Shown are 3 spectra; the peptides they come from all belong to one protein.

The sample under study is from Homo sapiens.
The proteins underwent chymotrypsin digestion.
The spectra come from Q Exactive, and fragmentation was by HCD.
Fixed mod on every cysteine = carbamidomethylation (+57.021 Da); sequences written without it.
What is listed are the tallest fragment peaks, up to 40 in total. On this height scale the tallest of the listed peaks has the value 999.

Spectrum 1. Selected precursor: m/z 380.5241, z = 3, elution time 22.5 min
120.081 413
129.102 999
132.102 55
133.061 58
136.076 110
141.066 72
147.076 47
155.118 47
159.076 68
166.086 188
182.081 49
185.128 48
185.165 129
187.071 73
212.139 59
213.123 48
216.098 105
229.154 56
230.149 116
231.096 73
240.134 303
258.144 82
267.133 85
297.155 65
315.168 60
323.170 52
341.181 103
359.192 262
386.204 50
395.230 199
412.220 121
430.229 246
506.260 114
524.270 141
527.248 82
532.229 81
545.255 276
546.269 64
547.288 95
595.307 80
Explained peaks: imm. F at 120.08 | internal EK-H2O at 240.13 | b5 at 545.26 | b3 at 359.19 | b4 at 430.23 | y3 at 395.23 | y1 at 166.09 | y4 at 524.27 | b4-H2O at 412.22 | b2 at 230.15 | y4-H2O at 506.26 | b3-H2O at 341.18 | y2 at 267.13 | internal EK at 258.14 | b5-H2O at 527.25 | y5 at 595.31 | internal AD at 187.07 | internal TE at 231.10 | internal AD-CO at 159.08 | b2-H2O at 212.14 | b2-NH3 at 213.12
Peptide matches:
* KTEADAEKTF - secure

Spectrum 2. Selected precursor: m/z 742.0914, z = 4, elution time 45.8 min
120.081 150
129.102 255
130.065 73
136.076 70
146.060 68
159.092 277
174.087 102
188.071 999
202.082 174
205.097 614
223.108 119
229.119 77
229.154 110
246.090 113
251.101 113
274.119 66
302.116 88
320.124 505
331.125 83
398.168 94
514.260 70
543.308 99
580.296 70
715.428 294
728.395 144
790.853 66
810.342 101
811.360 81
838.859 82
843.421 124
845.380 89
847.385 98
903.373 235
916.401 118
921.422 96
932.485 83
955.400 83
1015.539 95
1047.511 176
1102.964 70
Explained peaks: y1 at 205.10 | y2 at 320.12 | imm. W at 159.09 | b17^2 at 903.37 | y9 at 1047.51 | b2 at 202.08 | b9 at 916.40 | a2 at 174.09 | b15^2 at 810.34 | y2-H2O at 302.12 | b3 at 331.13 | y8 at 932.49 | b16^2 at 838.86 | b23^3 at 811.36 | internal ID at 229.12 | b21^2 at 1102.96
Peptide matches:
* NSEEDAKAAKEAMEDGEIDGNKVTLDW - secure

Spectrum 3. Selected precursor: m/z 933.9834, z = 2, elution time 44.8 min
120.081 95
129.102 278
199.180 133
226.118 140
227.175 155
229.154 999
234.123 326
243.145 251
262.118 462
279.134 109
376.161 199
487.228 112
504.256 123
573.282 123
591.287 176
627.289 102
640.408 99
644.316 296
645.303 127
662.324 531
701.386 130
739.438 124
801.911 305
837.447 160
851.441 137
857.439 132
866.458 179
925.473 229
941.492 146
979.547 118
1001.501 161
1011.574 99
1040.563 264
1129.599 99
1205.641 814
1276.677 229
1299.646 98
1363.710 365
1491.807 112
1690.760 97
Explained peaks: y11 at 1205.64 | b6 at 662.32 | b2 at 262.12 | y13 at 1363.71 | a2 at 234.12 | b15^2 at 801.91 | b6-H2O at 644.32 | internal NK at 243.15 | y12 at 1276.68 | p-NH3^2 at 925.47 | b3 at 376.16 | y8 at 866.46 | b5 at 591.29 | b9 at 1001.50 | b16^2 at 851.44 | b6-NH3 at 645.30 | b5-H2O at 573.28 | b4 at 504.26 | y9 at 979.55 | b4-NH3 at 487.23 | y14 at 1491.81 | b10 at 1129.60 | imm. F at 120.08
Peptide matches:
* NFNKSAPELKTGISDVF - secure

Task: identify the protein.
Nucleolin (NCL, P19338).

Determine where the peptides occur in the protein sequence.
NFNKSAPELKTGISDVF (315-331), KTEADAEKTF (437-446), NSEEDAKAAKEAMEDGEIDGNKVTLDW (618-644).

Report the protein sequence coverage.
They cover 8% of the protein, 54 of its 710 residues.